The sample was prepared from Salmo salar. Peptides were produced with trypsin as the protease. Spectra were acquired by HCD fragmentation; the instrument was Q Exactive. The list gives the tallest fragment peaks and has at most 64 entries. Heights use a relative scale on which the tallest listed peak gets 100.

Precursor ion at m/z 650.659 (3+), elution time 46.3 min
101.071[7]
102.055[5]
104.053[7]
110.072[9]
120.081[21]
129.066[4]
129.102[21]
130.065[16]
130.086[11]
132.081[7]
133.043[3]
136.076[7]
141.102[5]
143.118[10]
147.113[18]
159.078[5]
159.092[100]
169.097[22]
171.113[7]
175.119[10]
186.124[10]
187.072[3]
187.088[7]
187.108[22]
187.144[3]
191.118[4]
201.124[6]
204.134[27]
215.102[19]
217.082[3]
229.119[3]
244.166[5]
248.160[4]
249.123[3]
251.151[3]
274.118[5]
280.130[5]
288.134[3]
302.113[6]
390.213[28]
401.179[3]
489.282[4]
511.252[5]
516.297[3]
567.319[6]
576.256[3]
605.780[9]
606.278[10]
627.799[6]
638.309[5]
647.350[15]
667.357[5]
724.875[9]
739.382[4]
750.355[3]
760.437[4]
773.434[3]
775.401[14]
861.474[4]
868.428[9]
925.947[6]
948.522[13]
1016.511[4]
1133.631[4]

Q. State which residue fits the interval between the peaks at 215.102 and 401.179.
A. The spacing comes out at 186.077. That corresponds to tryptophan (W), residue mass 186.079.

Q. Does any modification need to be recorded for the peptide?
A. Yes, as follows: carbamidomethylation on K8.

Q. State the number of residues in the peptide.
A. Its length is 17 residues.

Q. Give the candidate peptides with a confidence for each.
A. VDWTDAEK(cam)STISAVWGK
Conf.: strong, 90%

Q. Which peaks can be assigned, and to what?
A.
147.11  y1 +K
204.13  y2 +G
390.21  y3 +W
489.28  y4 +V
647.35  y6 +SA
760.44  y7 +I
861.47  y8 +T
948.52  y9 +S
1133.63  y10 +K(cam)
567.32  y10++
667.36  y12++ +AE
724.88  y13++ +D
775.40  y14++ +T
868.43  y15++ +W
925.95  y16++ +D
215.10  b2 +VD
401.18  b3 +W
129.10  y1-H2O
130.09  y1-NH3
186.12  y2-H2O
187.11  a2
143.12  int AV-CO
171.11  int AV
187.07  int DA
201.12  int IS
217.08  int TD
274.12  int DW-CO
288.13  int WT
302.11  int DW
102.06  imm E
159.09  imm W

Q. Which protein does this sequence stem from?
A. Hemoglobin subunit beta-1 (HBB1, C0H824), residues 69 to 85 (shared; other genes: 2).

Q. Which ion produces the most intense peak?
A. Assignment for m/z 159.092: imm W, i.e. the immonium ion of tryptophan.

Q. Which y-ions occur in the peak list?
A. y1, y2, y3, y4, y6, y7, y8, y9, y10, y12, y13, y14, y15 and y16.